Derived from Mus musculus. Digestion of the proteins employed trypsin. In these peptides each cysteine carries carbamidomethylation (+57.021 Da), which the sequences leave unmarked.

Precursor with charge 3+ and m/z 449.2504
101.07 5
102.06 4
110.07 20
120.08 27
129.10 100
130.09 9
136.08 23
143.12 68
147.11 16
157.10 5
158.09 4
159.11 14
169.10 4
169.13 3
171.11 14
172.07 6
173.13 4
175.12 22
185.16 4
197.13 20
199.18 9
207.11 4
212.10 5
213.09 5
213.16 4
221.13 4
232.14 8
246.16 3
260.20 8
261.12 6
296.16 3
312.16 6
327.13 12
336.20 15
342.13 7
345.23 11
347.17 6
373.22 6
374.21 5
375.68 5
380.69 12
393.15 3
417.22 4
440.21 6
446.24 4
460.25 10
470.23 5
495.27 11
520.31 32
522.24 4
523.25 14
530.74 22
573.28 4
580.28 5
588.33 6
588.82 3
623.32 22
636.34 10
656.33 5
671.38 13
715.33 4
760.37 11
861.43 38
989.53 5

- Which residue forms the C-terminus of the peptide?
  Lysine [K].

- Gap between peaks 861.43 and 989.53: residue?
  The step is 128.10; lysine (K) has residue mass 128.09 and matches it.

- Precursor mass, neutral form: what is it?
  It is 1344.729 Da, since (m/z − 1.00728) × 3 gives that value.

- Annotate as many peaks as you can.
  102.06 = imm. E; 129.10 = y1-H2O; 130.09 = y1-NH3; 136.08 = imm. Y; 143.12 = a2; 147.11 = y1; 171.11 = b2; 260.20 = y2; 342.13 = int PED; 374.21 = int PYL; 470.23 = int KPED; 495.27 = y8++; 520.31 = y4; 715.33 = int PEDPYL; 861.43 = y7; 989.53 = y8

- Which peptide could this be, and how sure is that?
  AVSVKPEDPYLK (0.99)

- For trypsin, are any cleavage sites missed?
  None.